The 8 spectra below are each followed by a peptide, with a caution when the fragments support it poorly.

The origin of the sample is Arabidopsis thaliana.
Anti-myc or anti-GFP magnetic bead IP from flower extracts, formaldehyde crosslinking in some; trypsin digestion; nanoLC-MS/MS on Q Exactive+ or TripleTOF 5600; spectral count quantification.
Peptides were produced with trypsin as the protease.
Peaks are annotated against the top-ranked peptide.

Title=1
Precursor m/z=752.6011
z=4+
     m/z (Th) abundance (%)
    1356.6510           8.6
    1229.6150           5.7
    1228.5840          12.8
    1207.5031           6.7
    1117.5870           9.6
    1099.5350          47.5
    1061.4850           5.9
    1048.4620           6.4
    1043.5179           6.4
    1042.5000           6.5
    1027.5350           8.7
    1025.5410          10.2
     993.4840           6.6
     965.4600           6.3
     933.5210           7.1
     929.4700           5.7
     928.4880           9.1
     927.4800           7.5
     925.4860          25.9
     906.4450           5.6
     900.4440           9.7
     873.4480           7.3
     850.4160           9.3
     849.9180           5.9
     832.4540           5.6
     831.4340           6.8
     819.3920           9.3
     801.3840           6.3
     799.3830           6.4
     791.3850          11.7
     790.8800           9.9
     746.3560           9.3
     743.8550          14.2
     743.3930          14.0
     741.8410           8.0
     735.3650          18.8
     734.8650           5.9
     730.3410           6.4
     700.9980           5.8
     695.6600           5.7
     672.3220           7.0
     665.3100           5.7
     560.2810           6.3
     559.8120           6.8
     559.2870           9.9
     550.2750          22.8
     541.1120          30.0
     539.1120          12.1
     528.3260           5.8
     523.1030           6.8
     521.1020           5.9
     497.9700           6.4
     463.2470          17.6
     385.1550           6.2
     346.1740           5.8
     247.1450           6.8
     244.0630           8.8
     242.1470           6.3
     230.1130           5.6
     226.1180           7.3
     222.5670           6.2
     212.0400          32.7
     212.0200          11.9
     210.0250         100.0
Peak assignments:
  528.3260 y4
  873.4480 y7
  1099.5350 y9
  550.2750 y9++
  1228.5840 y10
  1356.6510 y11
  735.3650 y12++
  799.3830 y13++
  849.9180 y14++
  900.4440 y15++
  993.4840 y17++
  700.9980 y18+++
  672.3220 b6
  819.3920 b7
  1207.5031 b11
  790.8800 y13-NH3++
  801.3840 b7-H2O
  791.3850 y13-NH3++ isotope
  850.4160 y14++ isotope
Call: TPEKDTFSN(+0.98)GETTQLQEPETEDRPQK isolated at M+1 (probable)
Intensity explained: 30%
Cleavages seen: 13 of 25

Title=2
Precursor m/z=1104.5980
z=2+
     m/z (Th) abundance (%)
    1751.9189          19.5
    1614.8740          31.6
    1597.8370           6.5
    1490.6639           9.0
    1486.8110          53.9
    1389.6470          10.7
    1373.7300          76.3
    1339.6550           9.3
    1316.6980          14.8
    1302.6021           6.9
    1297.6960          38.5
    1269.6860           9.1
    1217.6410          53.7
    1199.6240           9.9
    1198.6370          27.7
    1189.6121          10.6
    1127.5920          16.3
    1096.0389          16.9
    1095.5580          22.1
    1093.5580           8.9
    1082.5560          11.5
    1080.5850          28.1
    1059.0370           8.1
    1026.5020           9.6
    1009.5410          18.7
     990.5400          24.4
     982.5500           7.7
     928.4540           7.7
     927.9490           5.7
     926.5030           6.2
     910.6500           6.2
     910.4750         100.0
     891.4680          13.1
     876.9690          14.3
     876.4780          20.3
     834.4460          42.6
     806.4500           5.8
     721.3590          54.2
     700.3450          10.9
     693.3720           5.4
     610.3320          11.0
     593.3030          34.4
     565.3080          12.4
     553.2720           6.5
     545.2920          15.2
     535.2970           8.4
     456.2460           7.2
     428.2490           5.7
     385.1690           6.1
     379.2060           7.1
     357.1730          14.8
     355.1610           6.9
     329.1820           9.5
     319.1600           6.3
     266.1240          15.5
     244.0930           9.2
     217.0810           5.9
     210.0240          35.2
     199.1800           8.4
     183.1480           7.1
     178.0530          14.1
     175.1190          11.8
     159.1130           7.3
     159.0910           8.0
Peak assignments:
  175.1190 y1
  553.2720 y4
  700.3450 y5
  910.4750 y7
  1009.5410 y8
  1080.5850 y9
  1217.6410 y10
  1316.6980 y11
  1373.7300 y12
  1486.8110 y13
  1614.8740 y14
  1751.9189 y15
  876.4780 y15++
  982.5500 y17++
  244.0930 b3
  357.1730 b4
  456.2460 b5
  593.3030 b6
  721.3590 b7
  834.4460 b8
  891.4680 b9
  990.5400 b10
  1127.5920 b11
  1198.6370 b12
  1297.6960 b13
  1199.6240 y10-H2O
  1597.8370 y14-NH3
  926.5030 b18-H2O++
  329.1820 a4
  428.2490 a5
  565.3080 a6
  693.3720 a7
  806.4500 a8
  1095.5580 parent-NH3++
  266.1240 internal HQ
  379.2060 internal HQI
Call: AGDLVHQIGVHAVPIFTNYR isolated at M+1 (secure)
Intensity explained: 75%
Cleavages seen: 14 of 19

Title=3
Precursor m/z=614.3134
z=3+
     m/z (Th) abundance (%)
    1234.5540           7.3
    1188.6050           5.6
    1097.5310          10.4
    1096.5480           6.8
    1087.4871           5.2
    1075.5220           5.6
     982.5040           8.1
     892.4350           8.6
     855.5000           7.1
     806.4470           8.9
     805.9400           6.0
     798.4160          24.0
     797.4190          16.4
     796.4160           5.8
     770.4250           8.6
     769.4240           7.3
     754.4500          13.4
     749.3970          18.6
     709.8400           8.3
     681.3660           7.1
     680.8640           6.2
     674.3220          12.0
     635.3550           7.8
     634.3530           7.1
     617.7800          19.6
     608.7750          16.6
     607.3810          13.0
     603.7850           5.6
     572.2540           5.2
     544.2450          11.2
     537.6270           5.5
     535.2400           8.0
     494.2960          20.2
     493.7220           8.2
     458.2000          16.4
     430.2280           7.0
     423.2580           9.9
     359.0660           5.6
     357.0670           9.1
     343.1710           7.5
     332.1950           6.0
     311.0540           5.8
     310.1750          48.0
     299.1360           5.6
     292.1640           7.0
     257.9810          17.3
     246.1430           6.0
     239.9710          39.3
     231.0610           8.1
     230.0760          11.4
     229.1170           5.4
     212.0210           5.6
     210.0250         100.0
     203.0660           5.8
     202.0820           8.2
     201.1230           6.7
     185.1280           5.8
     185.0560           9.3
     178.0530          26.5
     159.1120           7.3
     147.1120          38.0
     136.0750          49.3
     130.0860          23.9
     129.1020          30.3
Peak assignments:
  147.1120 y1
  310.1750 y2
  423.2580 y3
  494.2960 y4
  607.3810 y5
  754.4500 y6
  855.5000 y7
  680.8640 y11++
  749.3970 y12++
  805.9400 y13++
  537.6270 y13+++
  231.0610 b2
  458.2000 b7++
  493.7220 b8++
  1087.4871 b9
  544.2450 b9++
  1234.5540 b10
  617.7800 b10++
  674.3220 b11++
  709.8400 b12++
  129.1020 y1-H2O
  130.0860 y1-NH3
  292.1640 y2-H2O
  797.4190 y13-NH3++
  535.2400 b9-H2O++
  608.7750 b10-H2O++
  203.0660 a2
  185.1280 internal IA
  201.1230 internal DI-CO
  229.1170 internal DI
  332.1950 internal FIA
  572.2540 internal HRYD
  136.0750 imm(Y)
  681.3660 y11++ isotope
  806.4470 y13++ isotope
Call: N(+0.98)DIHRYDATFIAIYK (secure)
Intensity explained: 56%
Cleavages seen: 11 of 14

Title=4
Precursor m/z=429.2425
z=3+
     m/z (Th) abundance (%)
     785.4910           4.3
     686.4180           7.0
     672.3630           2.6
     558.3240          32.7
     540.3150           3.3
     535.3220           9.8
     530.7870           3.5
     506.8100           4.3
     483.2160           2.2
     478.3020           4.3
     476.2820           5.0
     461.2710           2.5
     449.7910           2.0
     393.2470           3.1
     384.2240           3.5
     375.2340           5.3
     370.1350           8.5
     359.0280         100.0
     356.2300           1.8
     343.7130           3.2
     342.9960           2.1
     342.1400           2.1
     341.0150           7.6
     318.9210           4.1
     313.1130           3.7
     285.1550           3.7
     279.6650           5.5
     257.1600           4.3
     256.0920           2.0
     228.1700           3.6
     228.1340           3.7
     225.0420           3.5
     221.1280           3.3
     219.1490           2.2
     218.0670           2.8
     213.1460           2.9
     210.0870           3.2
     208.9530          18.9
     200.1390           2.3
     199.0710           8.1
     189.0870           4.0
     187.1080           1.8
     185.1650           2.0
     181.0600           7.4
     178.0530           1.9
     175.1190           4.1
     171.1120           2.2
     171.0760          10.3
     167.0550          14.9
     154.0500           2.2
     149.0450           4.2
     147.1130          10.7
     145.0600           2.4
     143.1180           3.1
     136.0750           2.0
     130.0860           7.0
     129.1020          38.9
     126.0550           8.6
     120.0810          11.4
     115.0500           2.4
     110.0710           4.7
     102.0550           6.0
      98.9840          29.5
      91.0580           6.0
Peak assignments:
  147.1130 y1
  461.2710 y5
  558.3240 y6
  279.6650 y6++
  686.4180 y7
  343.7130 y7++
  785.4910 y8
  393.2470 y8++
  449.7910 y9++
  478.3020 y10++
  506.8100 y11++
  535.3220 y12++
  129.1020 y1-H2O
  130.0860 y1-NH3
  540.3150 y6-H2O
  199.0710 b2-H2O
  256.0920 b3-H2O
  313.1130 b4-H2O
  370.1350 b5-H2O
  483.2160 b6-H2O
  102.0550 a1
  189.0870 a2
  228.1340 internal GGL
  285.1550 internal GGGL
Call: ESGGGLVKPGGSLK (secure)
Intensity explained: 37%
Cleavages seen: 9 of 13

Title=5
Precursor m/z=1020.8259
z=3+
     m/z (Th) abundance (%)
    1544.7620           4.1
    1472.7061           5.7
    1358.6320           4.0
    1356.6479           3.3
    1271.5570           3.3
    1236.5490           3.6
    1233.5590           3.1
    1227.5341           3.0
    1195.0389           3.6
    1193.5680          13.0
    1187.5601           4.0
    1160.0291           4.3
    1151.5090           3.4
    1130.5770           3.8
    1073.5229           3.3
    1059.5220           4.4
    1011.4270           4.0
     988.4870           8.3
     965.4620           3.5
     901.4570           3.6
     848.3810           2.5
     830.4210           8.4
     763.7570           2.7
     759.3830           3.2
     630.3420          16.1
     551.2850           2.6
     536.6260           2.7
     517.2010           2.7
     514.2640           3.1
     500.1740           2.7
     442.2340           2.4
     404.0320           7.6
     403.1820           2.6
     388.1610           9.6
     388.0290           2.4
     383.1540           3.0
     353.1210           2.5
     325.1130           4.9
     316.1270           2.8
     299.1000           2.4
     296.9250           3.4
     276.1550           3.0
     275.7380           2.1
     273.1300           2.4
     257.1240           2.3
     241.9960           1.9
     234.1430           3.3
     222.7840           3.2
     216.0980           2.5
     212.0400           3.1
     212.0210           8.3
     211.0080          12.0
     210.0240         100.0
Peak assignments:
  234.1430 y2
  630.3420 y6
  759.3830 y7
  830.4210 y8
  901.4570 y9
  988.4870 y10
  1059.5220 y11
  1358.6320 y16
  965.4620 b23++
  257.1240 internal GGAA
Call: EKMSALSSGGPAVAMVAGGGGGGAASAAEPVAESK isolated at M+1 (probable)
Intensity explained: 18%
Cleavages seen: 9 of 34

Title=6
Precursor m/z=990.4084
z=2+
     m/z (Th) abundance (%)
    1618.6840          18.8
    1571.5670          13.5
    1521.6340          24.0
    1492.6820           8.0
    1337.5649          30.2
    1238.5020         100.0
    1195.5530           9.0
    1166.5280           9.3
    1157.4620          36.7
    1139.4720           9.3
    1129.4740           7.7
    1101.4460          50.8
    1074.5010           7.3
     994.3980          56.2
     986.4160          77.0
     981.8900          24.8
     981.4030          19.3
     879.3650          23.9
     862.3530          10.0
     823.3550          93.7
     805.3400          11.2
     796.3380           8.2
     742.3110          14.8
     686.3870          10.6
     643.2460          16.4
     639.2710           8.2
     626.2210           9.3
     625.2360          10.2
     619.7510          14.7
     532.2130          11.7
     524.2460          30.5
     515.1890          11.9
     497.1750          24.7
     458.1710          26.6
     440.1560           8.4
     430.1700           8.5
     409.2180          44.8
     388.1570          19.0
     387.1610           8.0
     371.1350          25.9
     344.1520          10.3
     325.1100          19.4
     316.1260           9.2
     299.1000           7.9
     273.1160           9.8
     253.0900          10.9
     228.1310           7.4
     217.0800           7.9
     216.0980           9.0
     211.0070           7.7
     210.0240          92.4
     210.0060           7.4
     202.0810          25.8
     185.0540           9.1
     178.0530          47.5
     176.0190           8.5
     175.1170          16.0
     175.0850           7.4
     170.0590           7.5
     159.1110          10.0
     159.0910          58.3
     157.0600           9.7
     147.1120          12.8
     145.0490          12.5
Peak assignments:
  175.1170 y1
  409.2180 y3
  524.2460 y4
  639.2710 y5
  823.3550 y7
  986.4160 y8
  1101.4460 y9
  1238.5020 y10
  619.7510 y10++
  1337.5649 y11
  805.3400 y14++
  862.3530 y15++
  371.1350 b3
  458.1710 b4
  515.1890 b5
  643.2460 b6
  742.3110 b7
  879.3650 b8
  994.3980 b9
  1157.4620 b10
  796.3380 y14-H2O++
  440.1560 b4-H2O
  497.1750 b5-H2O
  625.2360 b6-H2O
  626.2210 b6-NH3
  430.1700 a4
  981.4030 parent-H2O++
  981.8900 parent-NH3++
  202.0810 internal NS
  228.1310 internal IN
  253.0900 internal HD
  273.1160 internal SGQ
  387.1610 internal NSGQ
Call: C(+39.99)INSGQVHDYPSDDSFR (favoured)

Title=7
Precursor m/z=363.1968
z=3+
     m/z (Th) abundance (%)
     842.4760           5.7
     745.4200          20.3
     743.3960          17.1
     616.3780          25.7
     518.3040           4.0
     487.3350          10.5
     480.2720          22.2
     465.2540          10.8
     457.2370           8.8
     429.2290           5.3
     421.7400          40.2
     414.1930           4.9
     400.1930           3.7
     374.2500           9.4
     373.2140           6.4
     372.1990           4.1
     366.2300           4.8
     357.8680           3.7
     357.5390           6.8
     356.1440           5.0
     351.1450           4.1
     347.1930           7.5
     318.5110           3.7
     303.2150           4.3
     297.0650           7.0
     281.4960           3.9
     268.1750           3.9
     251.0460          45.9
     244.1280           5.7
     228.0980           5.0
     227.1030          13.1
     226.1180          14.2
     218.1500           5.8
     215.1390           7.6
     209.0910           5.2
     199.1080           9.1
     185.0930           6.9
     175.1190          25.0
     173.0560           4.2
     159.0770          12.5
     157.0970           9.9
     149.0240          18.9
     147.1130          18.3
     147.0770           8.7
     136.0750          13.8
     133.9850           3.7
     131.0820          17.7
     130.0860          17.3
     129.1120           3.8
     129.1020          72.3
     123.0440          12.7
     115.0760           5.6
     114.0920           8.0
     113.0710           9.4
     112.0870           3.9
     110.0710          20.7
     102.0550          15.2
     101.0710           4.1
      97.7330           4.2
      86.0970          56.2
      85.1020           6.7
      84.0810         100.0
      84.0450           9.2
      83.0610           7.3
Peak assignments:
  175.1190 y1
  303.2150 y2
  374.2500 y3
  487.3350 y4
  616.3780 y5
  745.4200 y6
  373.2140 y6++
  842.4760 y7
  421.7400 y7++
  281.4960 y7+++
  465.2540 y8++
  159.0770 b2
  457.2370 b9++
  228.0980 b3-H2O
  131.0820 a2
  356.1440 internal PEE
  84.0450 imm(E-H2O)
  84.0810 imm(K-NH3)
  86.0970 imm(L/I)
  102.0550 imm(E)
  112.0870 imm(R-NH3)
  129.1120 imm(R)
Call: ASSPEEIAKR (secure)
Intensity explained: 46%
Cleavages seen: 8 of 9

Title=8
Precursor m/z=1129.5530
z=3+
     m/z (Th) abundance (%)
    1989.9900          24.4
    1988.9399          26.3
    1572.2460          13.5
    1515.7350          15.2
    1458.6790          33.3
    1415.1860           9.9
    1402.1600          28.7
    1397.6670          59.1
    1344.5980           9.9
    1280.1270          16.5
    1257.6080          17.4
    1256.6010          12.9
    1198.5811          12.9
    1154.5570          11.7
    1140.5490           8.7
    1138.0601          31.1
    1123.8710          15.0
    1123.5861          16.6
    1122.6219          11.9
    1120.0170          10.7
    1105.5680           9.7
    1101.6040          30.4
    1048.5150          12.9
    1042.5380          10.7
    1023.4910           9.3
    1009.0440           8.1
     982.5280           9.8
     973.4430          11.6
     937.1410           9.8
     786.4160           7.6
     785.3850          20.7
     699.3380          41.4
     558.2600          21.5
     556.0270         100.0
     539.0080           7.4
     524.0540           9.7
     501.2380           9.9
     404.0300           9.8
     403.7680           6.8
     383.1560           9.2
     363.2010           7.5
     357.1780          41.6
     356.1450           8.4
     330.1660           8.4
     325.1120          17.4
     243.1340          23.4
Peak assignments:
  501.2380 y4
  558.2600 y5
  785.3850 y7
  1042.5380 y9
  1397.6670 y12
  1105.5680 y19++
  1198.5811 y20++
  1280.1270 y21++
  1458.6790 y24++
  1572.2460 y26++
  243.1340 b2
  357.1780 b3
  699.3380 b6
  1988.9399 b16
  1154.5570 y10-NH3
  973.4430 b8-NH3
  356.1450 internal PEE
Call: IENINDQYWTLRAEEIPEEEKNIGPNDR isolated at M+1 (probable)
Intensity explained: 44%
Cleavages seen: 12 of 27